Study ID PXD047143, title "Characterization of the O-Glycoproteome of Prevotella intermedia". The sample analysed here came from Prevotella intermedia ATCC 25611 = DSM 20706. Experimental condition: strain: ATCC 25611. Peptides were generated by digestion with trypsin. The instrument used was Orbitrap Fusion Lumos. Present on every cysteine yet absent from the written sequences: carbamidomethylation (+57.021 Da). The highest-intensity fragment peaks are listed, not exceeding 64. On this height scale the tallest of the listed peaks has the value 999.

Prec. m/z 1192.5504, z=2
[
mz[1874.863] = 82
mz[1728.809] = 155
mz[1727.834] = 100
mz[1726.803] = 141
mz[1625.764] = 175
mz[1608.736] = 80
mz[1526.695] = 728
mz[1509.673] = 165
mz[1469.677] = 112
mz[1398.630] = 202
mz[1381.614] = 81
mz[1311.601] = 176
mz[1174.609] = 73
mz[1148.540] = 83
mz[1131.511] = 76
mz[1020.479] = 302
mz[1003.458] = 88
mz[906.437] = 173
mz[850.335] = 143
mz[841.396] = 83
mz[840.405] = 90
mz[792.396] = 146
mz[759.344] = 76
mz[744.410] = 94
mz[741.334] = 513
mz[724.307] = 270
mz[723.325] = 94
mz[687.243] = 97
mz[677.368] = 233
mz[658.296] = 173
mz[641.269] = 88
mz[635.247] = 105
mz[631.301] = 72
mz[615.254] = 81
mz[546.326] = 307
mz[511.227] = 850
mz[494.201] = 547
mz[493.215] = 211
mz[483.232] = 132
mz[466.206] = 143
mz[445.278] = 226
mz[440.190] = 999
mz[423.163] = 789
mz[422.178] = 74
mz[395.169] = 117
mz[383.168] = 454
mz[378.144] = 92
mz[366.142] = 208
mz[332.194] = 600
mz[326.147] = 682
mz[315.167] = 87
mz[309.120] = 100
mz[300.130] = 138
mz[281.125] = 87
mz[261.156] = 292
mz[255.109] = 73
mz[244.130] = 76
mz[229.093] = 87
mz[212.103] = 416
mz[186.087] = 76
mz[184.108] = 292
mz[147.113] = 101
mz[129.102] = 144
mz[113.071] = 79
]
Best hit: (+26.02)-NANGGAFTVGASYQNNDMTIANK (prob. 55%)
Neutral mass: 2383.086 Da
Fragment ions: 147.113 -> y1 | 261.156 -> y2 | 332.194 -> y3 | 445.278 -> y4 | 546.326 -> y5 | 677.368 -> y6 | 792.396 -> y7 | 906.437 -> y8 | 1020.479 -> y9 | 1148.540 -> y10 | 1311.601 -> y11 | 1398.630 -> y12 | 1469.677 -> y13 | 1526.695 -> y14 | 1625.764 -> y15 | 1726.803 -> y16 | 212.103 -> b2 | 326.147 -> b3 | 383.168 -> b4 | 440.190 -> b5 | 511.227 -> b6 | 658.296 -> b7 | 759.344 -> b8 | 129.102 -> y1-18 | 244.130 -> y2-17 | 315.167 -> y3-17 | 1003.458 -> y9-17 | 1131.511 -> y10-17 | 1381.614 -> y12-17 | 1509.673 -> y14-17 | 1608.736 -> y15-17 | 309.120 -> b3-17 | 366.142 -> b4-17 | 422.178 -> b5-18 | 423.163 -> b5-17 | 493.215 -> b6-18 | 494.201 -> b6-17 | 641.269 -> b7-17 | 741.334 -> b8-18 | 840.405 -> b9-18 | 113.071 -> a1 | 184.108 -> a2 | 483.232 -> a6 | 186.087 -> internal-AN | 229.093 -> internal-NN | 300.130 -> internal-ANGG